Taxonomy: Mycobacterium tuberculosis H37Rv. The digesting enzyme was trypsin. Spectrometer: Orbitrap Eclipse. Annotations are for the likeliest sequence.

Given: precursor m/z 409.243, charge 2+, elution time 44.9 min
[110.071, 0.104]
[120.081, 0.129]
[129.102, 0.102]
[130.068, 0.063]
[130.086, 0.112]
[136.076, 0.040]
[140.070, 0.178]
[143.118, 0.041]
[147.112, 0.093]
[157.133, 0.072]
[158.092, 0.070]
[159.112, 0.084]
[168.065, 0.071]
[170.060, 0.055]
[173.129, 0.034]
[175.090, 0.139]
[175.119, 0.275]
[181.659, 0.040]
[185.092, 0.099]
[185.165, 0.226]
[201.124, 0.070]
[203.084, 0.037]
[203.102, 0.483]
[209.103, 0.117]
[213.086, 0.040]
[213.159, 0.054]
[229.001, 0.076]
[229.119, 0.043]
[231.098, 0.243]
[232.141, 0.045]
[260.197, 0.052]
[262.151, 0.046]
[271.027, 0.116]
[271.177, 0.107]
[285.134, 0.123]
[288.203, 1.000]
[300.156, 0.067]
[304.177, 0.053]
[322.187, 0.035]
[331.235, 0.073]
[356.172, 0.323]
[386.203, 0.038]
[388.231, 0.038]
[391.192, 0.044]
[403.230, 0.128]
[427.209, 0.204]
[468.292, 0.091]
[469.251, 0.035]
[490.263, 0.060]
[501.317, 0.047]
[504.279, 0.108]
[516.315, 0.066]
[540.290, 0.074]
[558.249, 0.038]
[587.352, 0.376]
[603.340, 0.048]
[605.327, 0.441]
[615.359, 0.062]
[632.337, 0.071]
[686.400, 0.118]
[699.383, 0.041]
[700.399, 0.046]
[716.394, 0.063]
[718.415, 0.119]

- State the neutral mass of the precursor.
  Taking the proton mass 1.00728 off the m/z and then multiplying by 2 gives 816.471 Da.

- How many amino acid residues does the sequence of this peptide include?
  Number of residues: 7.

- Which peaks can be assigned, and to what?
  175.119 = y1 +R; 288.203 = y2 +L; 504.279 = y4 +SE; 605.327 = y5 +T; 718.415 = y6 +L; 213.159 = b2 +VL; 158.092 = y1-NH3; 271.177 = y2-NH3; 700.399 = y6-H2O; 185.165 = a2

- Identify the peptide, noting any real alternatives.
  VLTSELR (prob. 98%)

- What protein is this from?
  Conserved protein (Rv2114, O33249), residues 177 to 183.